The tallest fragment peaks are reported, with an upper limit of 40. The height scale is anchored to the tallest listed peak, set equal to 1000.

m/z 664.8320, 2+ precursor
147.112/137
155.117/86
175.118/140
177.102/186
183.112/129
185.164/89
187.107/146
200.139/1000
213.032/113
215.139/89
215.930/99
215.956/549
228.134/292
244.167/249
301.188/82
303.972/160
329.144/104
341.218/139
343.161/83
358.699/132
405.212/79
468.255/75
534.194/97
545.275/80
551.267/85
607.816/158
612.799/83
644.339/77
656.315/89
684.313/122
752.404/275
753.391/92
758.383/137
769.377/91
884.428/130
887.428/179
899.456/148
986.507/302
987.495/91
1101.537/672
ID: NIDSFGQVSHPK, 99%
Molecular formula: C58H89N17O19
Mass error: -2.0 ppm
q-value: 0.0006
Taxon: Bos taurus
Measured neutral mass: 1327.649 Da
What each peak is:
mz,ion
147.112,y1
187.107,internal VS
200.139,a2
228.134,b2
244.167,y2
343.161,b3
468.255,y4
551.267,y10++
607.816,y11++
656.315,parent-NH3++
752.404,y7
899.456,y8
986.507,y9
1101.537,y10

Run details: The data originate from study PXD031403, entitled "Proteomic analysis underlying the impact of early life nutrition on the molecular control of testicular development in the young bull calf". Material from Bos taurus was analysed. Experimental condition: material: testes parenchyma. Protein cleavage by trypsin. Fragmentation by HCD; spectra measured on Q Exactive.